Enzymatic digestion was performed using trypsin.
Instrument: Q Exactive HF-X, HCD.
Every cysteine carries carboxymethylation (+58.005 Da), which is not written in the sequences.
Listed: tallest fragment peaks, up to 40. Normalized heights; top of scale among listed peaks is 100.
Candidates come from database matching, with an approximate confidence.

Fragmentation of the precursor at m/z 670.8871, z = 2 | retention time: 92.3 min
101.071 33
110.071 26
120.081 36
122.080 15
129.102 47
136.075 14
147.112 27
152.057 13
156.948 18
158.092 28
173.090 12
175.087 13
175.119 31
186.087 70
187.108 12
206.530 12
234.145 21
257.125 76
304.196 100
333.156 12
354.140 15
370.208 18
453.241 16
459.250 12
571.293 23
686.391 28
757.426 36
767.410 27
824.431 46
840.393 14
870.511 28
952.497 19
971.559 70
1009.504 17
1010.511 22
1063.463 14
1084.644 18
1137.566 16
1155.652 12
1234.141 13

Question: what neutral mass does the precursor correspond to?
(m/z − 1.00728) × 2 = 1339.760 Da.

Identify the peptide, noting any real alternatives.
1. NAALTLAARPQSK - 0.99

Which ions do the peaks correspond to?
101.071 (Q immonium); 129.102 (y1-H2O); 147.112 (y1); 158.092 (a2); 186.087 (b2); 234.145 (y2); 257.125 (b3); 370.208 (b4); 453.241 (b5-H2O); 459.250 (y4); 686.391 (y6); 757.426 (y7); 870.511 (y8); 971.559 (y9); 1084.644 (y10)

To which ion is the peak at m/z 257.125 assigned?
That peak, m/z 257.125, is b3: the first 3 residues (NAA), charge 1+.

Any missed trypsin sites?
Count: 0.

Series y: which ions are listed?
y1, y2, y4, y6, y7, y8, y9 and y10.

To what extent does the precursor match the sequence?
theoretical_mz=670.8859; error=+1.8 ppm.